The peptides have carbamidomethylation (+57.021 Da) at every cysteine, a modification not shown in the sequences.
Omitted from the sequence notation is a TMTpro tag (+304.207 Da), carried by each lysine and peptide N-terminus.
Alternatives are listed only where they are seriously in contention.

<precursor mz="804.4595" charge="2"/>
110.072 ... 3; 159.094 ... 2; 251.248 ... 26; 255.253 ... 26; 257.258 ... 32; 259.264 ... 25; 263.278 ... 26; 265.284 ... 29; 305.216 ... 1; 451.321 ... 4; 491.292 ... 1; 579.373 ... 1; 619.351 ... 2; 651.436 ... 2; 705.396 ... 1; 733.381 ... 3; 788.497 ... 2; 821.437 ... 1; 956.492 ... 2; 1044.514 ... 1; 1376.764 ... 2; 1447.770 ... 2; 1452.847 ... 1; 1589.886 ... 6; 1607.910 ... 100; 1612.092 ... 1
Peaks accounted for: 1607.910 is p, 451.321 is y1, 110.072 is imm H, 788.497 is y4, 619.351 is b2, 159.094 is imm W, 651.436 is y3, 491.292 is b1, 705.396 is a3, 1044.514 is b6, 305.216 is intact tag
Peptide: WQNSHSIK, probability 90%
Modified residues: only the fixed ones; Precursor mass error: -2.0 ppm; Matched intensity: 39%; Backbone bonds with an ion: 6 of 7; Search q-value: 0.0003; Precursor neutral mass: 1606.904 Da; Order not fixed by the main ion series: N3-S4

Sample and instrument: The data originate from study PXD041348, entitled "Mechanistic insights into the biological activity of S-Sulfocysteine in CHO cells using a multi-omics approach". The biological material was derived from Cricetulus griseus. The study examines how S-sulfocysteine, a cysteine derivative used in feeds, is taken up and metabolized by antibody-producing CHO-K1 GS cells during a fed-batch process. Cells fed cysteine or S-sulfocysteine were sampled over culture days for metabolomics and TMT-based proteomics. These runs are high-pH fractions of one TMT-multiplexed day-10 proteome sample. Experimental condition: run type: fraction series; strain: CHO-K1 GS; material: cells; extract: tryptic peptides, high pH reversed-phase fraction; fraction: fraction 4. The digestion used trypsin. What were the spectra measured on? timsTOF Pro.